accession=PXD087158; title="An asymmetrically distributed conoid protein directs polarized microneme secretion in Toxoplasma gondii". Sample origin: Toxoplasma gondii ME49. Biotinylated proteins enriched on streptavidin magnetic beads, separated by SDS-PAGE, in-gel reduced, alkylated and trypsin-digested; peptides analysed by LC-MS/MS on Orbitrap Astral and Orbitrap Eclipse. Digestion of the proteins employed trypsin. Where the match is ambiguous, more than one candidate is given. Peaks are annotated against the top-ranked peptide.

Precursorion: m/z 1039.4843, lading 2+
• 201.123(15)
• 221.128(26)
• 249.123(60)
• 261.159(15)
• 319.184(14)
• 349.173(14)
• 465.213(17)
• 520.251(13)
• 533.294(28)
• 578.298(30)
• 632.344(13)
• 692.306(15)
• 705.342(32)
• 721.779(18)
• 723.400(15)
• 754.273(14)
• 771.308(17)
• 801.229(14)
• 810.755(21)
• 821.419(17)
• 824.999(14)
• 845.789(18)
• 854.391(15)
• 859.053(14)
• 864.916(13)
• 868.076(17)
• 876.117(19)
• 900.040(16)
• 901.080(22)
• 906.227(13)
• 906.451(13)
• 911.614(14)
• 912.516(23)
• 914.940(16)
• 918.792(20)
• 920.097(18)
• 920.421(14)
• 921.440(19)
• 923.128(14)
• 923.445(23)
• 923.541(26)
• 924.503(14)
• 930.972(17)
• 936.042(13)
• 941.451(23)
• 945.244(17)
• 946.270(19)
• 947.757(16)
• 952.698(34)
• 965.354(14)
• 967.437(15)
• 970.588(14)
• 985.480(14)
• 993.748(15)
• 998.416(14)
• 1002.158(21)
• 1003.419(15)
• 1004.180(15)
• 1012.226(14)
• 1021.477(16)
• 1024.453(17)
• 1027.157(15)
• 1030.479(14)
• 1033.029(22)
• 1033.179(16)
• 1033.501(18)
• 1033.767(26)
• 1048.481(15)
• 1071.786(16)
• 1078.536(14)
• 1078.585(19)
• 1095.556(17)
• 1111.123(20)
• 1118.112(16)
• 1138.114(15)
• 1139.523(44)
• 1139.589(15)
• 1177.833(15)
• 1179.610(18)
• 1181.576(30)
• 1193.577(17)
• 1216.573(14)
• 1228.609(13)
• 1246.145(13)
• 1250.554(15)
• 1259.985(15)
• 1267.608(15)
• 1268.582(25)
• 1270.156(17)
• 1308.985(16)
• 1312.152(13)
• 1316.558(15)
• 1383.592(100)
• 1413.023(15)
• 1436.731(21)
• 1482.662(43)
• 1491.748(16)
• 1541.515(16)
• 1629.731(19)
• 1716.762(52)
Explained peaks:
533.294	y5
705.342	y7
967.437	y9
1139.523	y11
1383.592	y13
692.306	y13^2+
1482.662	y14
1629.731	y15
1716.762	y16
249.123	b2
1250.554	y12-H2O
578.298	b5-H2O
921.440	b8-H2O
221.128	a2
1030.479	precursor-H2O^2+
Match: TFLSFVDETADFGDASVEK 99%
Theoretical neutral mass: 2076.9528 Da
Backbone bonds with an ion: 9 of 18
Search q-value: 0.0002
Source protein: histone acetyltransferase (GCN5B, S8F3V2)
Location: 453-471
Residues the ladder does not order: T1-F2, D7-E8, T9-A10, D11-F12, G13-D14, A15-K19